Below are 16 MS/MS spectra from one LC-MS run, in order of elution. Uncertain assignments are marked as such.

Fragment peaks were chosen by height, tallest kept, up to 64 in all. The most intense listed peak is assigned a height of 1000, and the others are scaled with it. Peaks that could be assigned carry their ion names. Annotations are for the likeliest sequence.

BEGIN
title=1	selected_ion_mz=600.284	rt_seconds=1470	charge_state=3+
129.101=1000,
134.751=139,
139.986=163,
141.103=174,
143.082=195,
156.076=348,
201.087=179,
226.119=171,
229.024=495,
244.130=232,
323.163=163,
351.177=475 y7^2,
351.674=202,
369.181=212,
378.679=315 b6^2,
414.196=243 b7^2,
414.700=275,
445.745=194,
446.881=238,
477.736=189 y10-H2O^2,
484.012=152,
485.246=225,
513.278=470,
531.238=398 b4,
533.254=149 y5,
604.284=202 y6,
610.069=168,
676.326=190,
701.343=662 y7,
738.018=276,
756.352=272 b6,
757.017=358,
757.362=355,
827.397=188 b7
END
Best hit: KE(+57.02)SEPQAAAEPAEAKEG (confidence 0.15); alternatively KESE(+57.02)PQAAAEPAEAKEG (confidence 0.15); alternatively (+57.02)-KESEPQAAAEPAEAKEG (confidence 0.10); alternatively something unlisted (confidence 0.60)
Localization is not certain.
Precursor neutral mass: 1797.830 Da

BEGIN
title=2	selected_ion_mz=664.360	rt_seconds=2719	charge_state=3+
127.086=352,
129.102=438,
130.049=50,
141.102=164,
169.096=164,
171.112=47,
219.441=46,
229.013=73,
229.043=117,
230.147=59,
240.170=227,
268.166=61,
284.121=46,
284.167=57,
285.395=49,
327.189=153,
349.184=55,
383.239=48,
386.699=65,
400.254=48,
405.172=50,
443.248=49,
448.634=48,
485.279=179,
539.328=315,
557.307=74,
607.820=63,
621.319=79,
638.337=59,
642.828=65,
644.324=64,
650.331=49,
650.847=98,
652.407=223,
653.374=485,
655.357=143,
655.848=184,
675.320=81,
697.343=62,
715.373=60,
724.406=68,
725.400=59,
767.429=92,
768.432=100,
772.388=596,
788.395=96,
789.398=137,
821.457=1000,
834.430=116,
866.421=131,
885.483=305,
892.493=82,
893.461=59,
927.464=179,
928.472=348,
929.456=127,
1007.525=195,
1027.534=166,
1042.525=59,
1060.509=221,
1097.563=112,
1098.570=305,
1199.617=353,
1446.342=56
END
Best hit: none found
Precursor neutral mass: 1990.058 Da

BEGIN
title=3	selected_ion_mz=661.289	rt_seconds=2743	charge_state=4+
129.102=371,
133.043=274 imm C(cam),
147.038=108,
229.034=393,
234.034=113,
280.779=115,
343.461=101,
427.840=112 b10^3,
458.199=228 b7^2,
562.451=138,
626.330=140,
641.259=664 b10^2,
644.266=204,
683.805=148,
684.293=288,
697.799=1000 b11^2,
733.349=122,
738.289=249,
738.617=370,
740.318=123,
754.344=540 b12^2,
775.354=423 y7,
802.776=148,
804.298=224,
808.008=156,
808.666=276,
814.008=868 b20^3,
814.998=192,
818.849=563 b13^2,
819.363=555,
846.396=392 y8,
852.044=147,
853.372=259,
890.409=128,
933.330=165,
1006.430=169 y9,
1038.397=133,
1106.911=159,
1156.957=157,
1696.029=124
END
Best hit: KVHTEC(+57.02)C(+57.02)H(+57.02)GDLLEC(+57.02)ADDRADLA (confidence 0.15); alternatively KVH(+57.02)TEC(+57.02)C(+57.02)HGDLLEC(+57.02)ADDRADLA (confidence 0.10); alternatively KVHTEC(+57.02)C(+57.02)HGD(+57.02)LLEC(+57.02)ADDRADLA (confidence 0.10); alternatively something unlisted (confidence 0.65)
Localization is not certain.
Precursor neutral mass: 2641.127 Da

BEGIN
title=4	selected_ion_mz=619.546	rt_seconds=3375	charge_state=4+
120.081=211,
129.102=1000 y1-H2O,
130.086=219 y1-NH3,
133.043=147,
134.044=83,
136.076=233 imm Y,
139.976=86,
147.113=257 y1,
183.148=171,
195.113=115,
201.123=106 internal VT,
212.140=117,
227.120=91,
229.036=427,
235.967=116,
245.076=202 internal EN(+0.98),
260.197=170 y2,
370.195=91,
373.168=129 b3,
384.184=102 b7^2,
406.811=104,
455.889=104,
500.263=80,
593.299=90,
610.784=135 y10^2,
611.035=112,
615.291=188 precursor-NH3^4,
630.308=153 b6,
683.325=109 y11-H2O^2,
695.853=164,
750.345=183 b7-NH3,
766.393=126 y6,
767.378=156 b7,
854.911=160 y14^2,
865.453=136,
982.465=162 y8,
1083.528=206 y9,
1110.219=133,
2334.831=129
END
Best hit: KEN(+0.98)GVTHPIDYHTTDYVDEIK (confidence 0.85); alternatively something unlisted (confidence 0.15)
Precursor neutral mass: 2474.155 Da
Residues the ladder does not order: K1-N3, G4-T6, P8-Y11, T14-D15, Y16-E19

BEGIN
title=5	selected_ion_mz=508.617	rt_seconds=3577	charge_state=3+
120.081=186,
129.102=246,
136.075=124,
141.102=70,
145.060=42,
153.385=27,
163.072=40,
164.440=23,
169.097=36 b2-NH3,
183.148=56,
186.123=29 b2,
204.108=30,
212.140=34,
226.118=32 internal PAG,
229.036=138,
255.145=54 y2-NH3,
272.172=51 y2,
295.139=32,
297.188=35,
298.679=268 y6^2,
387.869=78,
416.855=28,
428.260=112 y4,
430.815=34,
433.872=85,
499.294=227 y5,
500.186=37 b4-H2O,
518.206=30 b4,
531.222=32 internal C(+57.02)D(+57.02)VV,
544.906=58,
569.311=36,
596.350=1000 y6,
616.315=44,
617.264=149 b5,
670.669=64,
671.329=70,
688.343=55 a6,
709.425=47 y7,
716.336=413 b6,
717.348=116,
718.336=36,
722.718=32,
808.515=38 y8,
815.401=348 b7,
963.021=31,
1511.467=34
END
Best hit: KGC(+57.02)D(+57.02)VVVIPAGVPR (confidence 0.40); alternatively (+57.02)-KGC(+57.02)DVVVIPAGVPR (confidence 0.20); alternatively K(+57.02)GC(+57.02)DVVVIPAGVPR (confidence 0.15); alternatively something unlisted (confidence 0.25)
Localization is not certain.
Precursor neutral mass: 1522.829 Da

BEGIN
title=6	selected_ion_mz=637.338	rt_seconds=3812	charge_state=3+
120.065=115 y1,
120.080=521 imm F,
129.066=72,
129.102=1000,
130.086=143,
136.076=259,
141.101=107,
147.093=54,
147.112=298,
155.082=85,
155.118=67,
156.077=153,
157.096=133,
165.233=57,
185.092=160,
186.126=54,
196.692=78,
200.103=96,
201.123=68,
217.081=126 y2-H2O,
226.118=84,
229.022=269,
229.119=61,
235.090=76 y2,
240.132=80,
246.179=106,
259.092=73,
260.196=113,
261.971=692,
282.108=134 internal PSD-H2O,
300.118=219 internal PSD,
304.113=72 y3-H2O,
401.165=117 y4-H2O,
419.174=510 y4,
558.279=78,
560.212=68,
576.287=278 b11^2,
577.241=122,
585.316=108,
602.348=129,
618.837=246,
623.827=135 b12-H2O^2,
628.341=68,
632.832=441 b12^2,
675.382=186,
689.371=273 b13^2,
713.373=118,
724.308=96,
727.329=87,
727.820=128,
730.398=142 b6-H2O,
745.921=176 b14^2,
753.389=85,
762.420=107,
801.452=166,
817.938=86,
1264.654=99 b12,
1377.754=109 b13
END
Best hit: KTRTFNTSTGGLLLPSDT isolated at M+1 (confidence 0.90)
Precursor neutral mass: 1908.992 Da (M+1 peak)
Residues the ladder does not order: K1-G11, P15-S16

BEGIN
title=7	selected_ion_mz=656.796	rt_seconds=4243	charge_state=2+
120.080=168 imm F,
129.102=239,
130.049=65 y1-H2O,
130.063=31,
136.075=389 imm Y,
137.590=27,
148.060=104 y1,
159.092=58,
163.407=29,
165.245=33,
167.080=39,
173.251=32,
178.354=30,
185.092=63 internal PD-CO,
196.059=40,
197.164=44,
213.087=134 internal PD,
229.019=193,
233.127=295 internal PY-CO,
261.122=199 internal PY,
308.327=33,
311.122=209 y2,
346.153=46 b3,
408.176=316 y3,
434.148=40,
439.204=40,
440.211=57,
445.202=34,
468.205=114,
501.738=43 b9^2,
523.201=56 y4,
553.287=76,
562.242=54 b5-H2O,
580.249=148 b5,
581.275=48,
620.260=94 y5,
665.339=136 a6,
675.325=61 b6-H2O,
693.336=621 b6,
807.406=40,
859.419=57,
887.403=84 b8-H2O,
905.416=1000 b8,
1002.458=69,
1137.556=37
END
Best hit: KGC(+57.02)SFLPDPYQ(+0.98) (confidence 0.99)
Precursor neutral mass: 1311.577 Da
Residues the ladder does not order: K1-C3, S4-F5

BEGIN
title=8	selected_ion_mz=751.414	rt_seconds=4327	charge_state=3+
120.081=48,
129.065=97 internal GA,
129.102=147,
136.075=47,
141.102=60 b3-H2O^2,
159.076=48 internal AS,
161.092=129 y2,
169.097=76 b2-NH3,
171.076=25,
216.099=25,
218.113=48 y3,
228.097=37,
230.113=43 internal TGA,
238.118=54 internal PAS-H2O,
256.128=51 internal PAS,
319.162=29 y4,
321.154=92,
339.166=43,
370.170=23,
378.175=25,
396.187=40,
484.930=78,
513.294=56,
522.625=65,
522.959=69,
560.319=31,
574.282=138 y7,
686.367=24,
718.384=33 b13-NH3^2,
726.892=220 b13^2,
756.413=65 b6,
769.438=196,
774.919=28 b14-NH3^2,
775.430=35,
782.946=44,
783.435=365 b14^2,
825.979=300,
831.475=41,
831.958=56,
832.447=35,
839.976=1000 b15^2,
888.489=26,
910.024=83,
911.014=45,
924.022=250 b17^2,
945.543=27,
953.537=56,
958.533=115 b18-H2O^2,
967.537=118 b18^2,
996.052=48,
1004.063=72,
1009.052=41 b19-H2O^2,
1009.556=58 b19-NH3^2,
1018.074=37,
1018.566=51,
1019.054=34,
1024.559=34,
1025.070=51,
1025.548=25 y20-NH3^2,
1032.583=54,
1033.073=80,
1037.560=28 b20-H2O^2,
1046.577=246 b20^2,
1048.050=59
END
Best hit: GKLWRDGRGALQNIIPASTGAA (confidence 0.70); alternatively KLWRD(+57.02)GRGALQNIIPASTGAA (confidence 0.10); alternatively something unlisted (confidence 0.20)
Precursor neutral mass: 2251.220 Da

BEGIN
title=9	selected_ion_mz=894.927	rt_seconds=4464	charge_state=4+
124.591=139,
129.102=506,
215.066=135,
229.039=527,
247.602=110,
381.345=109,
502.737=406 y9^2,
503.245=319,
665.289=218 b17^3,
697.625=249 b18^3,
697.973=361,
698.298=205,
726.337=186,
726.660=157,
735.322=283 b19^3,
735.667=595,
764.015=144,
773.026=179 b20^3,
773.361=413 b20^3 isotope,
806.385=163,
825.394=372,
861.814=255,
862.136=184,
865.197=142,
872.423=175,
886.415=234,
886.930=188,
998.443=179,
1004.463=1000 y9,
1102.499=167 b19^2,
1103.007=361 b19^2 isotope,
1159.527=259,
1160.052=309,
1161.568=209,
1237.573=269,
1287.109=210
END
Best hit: KAASDLM(+15.99)SYC(+57.02)EQHARNDPLLVGVPASENPFKD isolated at M+1 (confidence 0.45); alternatively KAASDLM(+15.99)SYC(+57.02)EQHARN(+0.98)DPLLVGVPASENPFKD (confidence 0.10); alternatively something unlisted (confidence 0.45)
Precursor neutral mass: 3575.679 Da (M+1 peak)

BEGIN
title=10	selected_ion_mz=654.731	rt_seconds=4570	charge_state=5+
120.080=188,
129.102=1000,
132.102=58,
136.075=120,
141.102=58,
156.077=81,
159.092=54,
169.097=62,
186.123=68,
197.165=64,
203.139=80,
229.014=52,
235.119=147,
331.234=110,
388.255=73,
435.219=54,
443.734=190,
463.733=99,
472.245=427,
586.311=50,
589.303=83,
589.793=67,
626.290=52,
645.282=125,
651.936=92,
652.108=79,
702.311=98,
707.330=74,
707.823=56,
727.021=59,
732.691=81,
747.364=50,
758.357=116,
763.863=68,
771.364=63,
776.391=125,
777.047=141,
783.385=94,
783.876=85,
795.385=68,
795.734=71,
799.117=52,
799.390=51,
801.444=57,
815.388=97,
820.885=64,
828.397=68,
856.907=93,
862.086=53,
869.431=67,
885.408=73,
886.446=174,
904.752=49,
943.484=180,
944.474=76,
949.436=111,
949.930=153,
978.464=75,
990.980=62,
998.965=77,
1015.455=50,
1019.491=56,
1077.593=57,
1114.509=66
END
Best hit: unidentified
Precursor neutral mass: 3268.619 Da

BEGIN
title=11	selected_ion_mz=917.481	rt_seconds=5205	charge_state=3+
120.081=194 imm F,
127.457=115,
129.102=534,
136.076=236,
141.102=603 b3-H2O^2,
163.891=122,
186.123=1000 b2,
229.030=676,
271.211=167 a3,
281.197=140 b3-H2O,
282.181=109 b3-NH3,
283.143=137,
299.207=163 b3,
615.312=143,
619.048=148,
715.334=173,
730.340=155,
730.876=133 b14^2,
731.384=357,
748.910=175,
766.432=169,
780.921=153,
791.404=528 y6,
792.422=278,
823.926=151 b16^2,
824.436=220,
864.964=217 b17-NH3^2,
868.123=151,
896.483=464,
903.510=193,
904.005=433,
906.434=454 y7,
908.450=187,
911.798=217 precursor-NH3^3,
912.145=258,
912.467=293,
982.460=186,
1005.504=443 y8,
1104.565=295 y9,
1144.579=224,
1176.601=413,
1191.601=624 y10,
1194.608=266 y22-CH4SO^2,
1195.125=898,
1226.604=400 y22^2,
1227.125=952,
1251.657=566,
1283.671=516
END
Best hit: GKLTGM(+15.99)AFRVPTANVSVVDLTC(+57.02)RLE (confidence 0.75); alternatively (+57.02)-KLTGM(+15.99)AFRVPTANVSVVDLTC(+57.02)RLE (confidence 0.10); alternatively something unlisted (confidence 0.15)
The fragments do not clearly separate these candidates.
Precursor neutral mass: 2749.421 Da

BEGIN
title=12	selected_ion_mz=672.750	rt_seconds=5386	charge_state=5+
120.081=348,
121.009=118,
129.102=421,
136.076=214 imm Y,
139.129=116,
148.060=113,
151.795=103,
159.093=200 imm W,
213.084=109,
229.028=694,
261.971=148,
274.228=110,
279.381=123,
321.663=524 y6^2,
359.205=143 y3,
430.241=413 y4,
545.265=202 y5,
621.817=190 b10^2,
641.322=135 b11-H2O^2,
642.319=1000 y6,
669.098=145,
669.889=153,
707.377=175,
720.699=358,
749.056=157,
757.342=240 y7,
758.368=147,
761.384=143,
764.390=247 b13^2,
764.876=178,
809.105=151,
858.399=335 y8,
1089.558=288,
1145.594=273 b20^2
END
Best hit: (+57.02)-KNRPTSISWDGLDSGKLYTLVLTDPDAPSR (confidence 0.10); alternatively KNRPTSISWD(+57.02)GLDSGKLYTLVLTDPDAPSR (confidence 0.10); alternatively KNRPTSISWDGLD(+57.02)SGKLYTLVLTDPDAPSR (confidence 0.05); alternatively something unlisted (confidence 0.75)
Localization is not certain.
Precursor neutral mass: 3358.714 Da

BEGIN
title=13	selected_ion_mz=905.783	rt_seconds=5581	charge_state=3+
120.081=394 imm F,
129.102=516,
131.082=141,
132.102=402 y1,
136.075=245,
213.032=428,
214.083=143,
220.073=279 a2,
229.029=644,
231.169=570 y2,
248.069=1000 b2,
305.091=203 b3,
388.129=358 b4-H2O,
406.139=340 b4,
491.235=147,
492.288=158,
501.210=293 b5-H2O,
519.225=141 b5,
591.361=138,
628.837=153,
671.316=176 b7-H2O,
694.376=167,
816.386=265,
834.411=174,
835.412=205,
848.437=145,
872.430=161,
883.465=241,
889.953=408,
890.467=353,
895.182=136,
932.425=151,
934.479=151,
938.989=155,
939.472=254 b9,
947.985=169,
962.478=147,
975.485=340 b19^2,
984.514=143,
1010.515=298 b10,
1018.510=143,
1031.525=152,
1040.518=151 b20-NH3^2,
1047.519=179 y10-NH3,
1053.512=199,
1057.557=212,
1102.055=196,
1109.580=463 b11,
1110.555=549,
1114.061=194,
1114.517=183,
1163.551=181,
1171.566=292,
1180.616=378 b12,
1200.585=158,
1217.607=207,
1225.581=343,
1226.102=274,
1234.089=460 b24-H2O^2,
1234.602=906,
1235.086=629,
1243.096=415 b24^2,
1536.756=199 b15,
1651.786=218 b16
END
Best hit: SC(+57.02)GTIGLIHAVANNQDKLGFEDGSVL (confidence 0.99)
Precursor neutral mass: 2714.327 Da
Peptide ends: one end was not made by the enzyme
Residues the ladder does not order: S1-C2, G6-H9, N13-Q15, K17-G19, F20-S24

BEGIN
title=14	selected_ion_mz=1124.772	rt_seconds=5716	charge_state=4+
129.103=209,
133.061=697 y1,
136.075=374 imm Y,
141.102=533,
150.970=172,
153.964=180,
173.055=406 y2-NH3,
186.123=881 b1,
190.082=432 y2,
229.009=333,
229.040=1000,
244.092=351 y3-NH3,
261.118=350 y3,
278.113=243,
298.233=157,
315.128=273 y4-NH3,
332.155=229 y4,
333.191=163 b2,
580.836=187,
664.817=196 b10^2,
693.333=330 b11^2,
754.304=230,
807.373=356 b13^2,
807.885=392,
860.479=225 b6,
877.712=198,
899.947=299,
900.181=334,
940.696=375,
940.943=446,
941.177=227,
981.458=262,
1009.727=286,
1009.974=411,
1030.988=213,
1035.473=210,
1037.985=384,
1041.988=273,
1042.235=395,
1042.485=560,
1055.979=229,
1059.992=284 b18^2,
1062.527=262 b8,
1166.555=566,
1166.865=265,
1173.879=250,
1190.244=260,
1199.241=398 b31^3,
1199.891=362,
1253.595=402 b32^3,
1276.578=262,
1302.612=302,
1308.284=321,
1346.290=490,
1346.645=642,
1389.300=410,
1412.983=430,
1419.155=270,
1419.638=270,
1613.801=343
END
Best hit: (+57.02)-KFWEVISDEHGIDPTGSYHGDSDLQLERINVYYNEAAGN (confidence 0.30); alternatively K(+57.02)FWEVISDEHGIDPTGSYHGDSDLQLERINVYYNEAAGN (confidence 0.05); alternatively something unlisted (confidence 0.65)
Localization is not certain.
Precursor neutral mass: 4495.059 Da

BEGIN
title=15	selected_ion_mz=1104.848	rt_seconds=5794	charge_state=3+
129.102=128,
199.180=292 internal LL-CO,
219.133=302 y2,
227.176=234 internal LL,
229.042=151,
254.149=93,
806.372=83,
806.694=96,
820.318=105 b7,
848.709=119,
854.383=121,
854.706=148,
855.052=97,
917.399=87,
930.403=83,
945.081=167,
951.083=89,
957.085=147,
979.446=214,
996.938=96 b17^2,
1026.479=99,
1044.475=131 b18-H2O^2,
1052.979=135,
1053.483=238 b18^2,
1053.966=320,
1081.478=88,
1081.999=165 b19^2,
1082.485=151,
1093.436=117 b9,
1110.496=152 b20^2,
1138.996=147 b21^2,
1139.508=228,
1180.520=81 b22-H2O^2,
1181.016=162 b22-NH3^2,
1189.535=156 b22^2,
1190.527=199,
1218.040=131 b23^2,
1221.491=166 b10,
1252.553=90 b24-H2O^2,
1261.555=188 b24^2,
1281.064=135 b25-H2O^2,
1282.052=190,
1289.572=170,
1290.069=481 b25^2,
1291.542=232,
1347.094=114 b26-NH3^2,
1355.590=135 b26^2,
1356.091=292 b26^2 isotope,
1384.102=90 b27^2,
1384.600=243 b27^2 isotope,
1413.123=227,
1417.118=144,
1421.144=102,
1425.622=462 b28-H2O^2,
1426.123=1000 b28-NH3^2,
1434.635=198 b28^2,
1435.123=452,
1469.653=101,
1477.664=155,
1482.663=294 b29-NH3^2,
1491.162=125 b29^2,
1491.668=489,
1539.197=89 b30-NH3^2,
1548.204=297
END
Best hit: KEAESC(+57.02)DC(+57.02)LQGFQ(+0.98)LTHSLGGGTGSGMGTLLIS (confidence 0.70); alternatively something unlisted (confidence 0.30)
Precursor neutral mass: 3311.522 Da

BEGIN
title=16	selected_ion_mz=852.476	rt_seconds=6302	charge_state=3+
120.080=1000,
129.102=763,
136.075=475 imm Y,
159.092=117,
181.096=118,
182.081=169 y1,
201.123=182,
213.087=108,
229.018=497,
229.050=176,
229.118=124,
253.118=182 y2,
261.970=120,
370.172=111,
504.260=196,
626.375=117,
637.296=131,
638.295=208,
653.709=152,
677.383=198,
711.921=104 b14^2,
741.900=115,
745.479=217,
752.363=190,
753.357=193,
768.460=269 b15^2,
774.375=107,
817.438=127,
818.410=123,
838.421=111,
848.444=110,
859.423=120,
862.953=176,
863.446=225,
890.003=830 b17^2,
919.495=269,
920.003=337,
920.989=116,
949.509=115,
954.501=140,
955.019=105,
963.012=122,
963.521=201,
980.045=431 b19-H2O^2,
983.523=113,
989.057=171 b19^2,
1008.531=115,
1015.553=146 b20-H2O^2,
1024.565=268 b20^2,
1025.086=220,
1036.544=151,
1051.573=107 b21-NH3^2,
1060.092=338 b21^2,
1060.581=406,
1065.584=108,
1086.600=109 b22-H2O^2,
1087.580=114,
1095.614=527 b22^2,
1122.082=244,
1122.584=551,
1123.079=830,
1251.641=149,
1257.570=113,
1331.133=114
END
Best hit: KDAGTIAGLNVLRIINEPTAAAIAY (confidence 0.90)
Precursor neutral mass: 2554.406 Da
Peptide ends: one end was not made by the enzyme
Residues the ladder does not order: K1-I14, N16-E17, P18-T19

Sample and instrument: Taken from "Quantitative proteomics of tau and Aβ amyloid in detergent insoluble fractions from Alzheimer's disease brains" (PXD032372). Taxon: Homo sapiens. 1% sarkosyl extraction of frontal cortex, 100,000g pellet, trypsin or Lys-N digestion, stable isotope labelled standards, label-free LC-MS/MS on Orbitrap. Proteins were subjected to digestion with Lys-N. Instrument: Orbitrap Eclipse (fragmentation by HCD).